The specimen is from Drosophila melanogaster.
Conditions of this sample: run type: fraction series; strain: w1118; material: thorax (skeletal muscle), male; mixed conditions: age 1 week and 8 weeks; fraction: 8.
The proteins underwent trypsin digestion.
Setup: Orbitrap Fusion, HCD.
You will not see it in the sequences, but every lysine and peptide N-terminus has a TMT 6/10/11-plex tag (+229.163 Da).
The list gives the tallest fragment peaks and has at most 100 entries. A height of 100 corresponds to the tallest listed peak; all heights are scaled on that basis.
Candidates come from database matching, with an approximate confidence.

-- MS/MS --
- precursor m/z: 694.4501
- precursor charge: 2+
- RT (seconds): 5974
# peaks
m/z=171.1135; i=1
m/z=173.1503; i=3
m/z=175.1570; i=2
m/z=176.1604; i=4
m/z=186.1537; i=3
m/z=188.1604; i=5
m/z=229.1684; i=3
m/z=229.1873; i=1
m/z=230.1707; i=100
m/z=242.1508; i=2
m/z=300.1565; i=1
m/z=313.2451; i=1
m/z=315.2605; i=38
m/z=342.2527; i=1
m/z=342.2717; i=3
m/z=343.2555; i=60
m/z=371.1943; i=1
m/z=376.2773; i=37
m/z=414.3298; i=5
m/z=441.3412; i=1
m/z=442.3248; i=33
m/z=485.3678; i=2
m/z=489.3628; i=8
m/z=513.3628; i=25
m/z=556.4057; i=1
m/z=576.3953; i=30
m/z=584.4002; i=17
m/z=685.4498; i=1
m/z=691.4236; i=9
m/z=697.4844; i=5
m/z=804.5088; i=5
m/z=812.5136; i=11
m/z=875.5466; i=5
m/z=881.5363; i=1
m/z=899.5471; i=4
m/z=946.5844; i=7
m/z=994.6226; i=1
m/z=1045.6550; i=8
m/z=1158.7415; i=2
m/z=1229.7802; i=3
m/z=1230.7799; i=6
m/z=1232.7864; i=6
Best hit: IVAALDSIK
Match probability: 0.99
Modifications: only the fixed ones
Formula: C58[13C]8H116N12[15N]2O17
Monoisotopic mass: 1386.8852 Da
Matched intensity: 91%
Source protein: Phosphoglycerate kinase (Pgk, Q01604)
Measured neutral mass: 1386.886 Da
Residues the ladder does not order: none
Fragment assignments: 171.1135 -> internal VA | 230.1707 -> whole tag | 242.1508 -> internal VAA | 300.1565 -> internal ALD | 315.2605 -> a1 | 343.2555 -> b1 | 371.1943 -> internal AALD | 376.2773 -> y1 | 414.3298 -> a2 | 442.3248 -> b2 | 485.3678 -> a3 | 489.3628 -> y2 | 513.3628 -> b3 | 556.4057 -> a4 | 576.3953 -> y3 | 584.4002 -> b4 | 685.4498 -> precursor-H2O++ | 691.4236 -> y4 | 697.4844 -> b5 | 804.5088 -> y5 | 812.5136 -> b6 | 875.5466 -> y6 | 881.5363 -> b7-H2O | 899.5471 -> b7 | 946.5844 -> y7 | 994.6226 -> b8-H2O | 1045.6550 -> y8